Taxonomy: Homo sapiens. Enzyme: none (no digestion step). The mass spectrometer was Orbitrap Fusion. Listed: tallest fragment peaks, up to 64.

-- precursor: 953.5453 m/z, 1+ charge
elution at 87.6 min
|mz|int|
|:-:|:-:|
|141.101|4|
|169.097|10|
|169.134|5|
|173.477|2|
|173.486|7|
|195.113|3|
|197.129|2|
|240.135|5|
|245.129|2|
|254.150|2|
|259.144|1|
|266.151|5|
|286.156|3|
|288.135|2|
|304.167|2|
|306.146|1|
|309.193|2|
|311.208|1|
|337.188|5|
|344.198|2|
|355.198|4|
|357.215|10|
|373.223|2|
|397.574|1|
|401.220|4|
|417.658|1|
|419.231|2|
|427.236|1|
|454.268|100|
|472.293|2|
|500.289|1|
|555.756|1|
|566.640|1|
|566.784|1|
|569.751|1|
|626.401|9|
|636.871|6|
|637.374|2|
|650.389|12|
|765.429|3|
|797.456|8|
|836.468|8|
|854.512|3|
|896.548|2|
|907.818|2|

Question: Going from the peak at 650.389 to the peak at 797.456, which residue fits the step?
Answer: The separation is 147.067, consistent with phenylalanine (F) at residue mass 147.068.

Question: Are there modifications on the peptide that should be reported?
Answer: No modifications to list.

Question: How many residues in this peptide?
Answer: Residues: 10.

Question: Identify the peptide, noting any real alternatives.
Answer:
1. GVFPVPPAAV: very strong

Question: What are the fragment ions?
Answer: 454.268 -> y5; 650.389 -> y7; 169.097 -> PA internal; 357.215 -> y4; 836.468 -> b9; 797.456 -> y8; 337.188 -> PPAA internal; 266.151 -> PPA internal; 240.135 -> PAA internal; 169.134 -> PV-CO internal; 401.220 -> b4; 141.101 -> PA-CO internal; 195.113 -> PP internal; 765.429 -> b8; 304.167 -> b3; 197.129 -> PV internal; 373.223 -> a4; 245.129 -> FP internal; 472.293 -> a5; 344.198 -> VFP internal; 500.289 -> b5

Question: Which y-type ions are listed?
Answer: y4, y5, y7 and y8.